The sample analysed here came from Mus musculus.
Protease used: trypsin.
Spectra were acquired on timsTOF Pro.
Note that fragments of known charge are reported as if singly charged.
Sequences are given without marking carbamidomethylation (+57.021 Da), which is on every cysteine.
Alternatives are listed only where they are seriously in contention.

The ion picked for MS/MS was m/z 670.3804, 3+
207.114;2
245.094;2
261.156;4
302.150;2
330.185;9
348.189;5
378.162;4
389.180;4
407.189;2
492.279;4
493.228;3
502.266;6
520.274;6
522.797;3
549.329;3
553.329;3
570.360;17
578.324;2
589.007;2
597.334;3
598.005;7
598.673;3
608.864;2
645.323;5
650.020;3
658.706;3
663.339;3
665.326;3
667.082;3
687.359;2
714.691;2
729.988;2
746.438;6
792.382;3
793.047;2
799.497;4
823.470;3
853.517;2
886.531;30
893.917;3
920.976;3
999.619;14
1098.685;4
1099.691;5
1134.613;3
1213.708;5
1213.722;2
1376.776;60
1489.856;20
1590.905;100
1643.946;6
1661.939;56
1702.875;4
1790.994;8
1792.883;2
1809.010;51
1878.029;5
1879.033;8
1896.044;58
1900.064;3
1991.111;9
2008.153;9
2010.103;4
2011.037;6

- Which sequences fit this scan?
  LSFATIYDVLSTKPVLNK (confidence 99%)

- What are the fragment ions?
  y14 (1590.905), y12 (1376.776), y17 (1896.044), y15 (1661.939), y16 (1809.010), y8 (886.531), y13 (1489.856), y5 (570.360), y9 (999.619), b3-H2O (330.185), y16-H2O (1790.994), y17-NH3 (1879.033), b5 (520.274), y15-H2O (1643.946), b5-H2O (502.266), y17-H2O (1878.029), b3 (348.189), y10 isotope (1099.691), a5 (492.279), int(YDV) (378.162), y7 (799.497), y2 (261.156), y10 (1098.685), int(TIYD) (493.228), y5-NH3 (553.329), int(SFAT) (407.189), y11 (1213.722)

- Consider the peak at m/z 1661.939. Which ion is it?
  Identity of m/z 1661.939: y15 - the last 15 residues (ATIYDVLSTKPVLNK), charge 1+.

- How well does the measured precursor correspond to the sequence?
  Computed m/z 670.3821, giving -2.5 ppm error.

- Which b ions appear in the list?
  b3 and b5.

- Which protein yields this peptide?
  Acid ceramidase (Asah1, Q9WV54), residues 348 to 365.